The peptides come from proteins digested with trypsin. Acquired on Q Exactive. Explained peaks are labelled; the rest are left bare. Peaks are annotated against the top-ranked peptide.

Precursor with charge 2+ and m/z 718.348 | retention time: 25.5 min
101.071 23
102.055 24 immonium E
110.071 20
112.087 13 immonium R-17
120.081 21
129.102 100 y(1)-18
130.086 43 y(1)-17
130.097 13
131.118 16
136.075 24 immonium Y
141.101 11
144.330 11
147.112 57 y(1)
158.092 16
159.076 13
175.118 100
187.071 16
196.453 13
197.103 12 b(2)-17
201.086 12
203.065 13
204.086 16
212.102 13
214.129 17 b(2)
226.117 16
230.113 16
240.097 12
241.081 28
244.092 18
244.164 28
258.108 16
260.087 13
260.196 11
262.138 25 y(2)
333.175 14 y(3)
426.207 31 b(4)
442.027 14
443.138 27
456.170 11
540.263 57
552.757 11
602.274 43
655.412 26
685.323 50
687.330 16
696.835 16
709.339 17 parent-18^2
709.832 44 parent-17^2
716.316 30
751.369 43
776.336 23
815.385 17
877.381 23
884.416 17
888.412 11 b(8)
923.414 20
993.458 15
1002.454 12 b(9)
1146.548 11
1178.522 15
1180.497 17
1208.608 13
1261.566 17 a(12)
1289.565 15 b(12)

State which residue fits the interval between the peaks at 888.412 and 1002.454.
For a gap of 114.042, the match is asparagine (N), with residue mass 114.043.

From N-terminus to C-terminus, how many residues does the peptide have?
A total of 13 residues.

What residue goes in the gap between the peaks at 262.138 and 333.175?
With a residue mass of 71.037, alanine (A) matches the gap of 71.037.

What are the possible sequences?
GRPDGLYENTADK
Probability: 0.99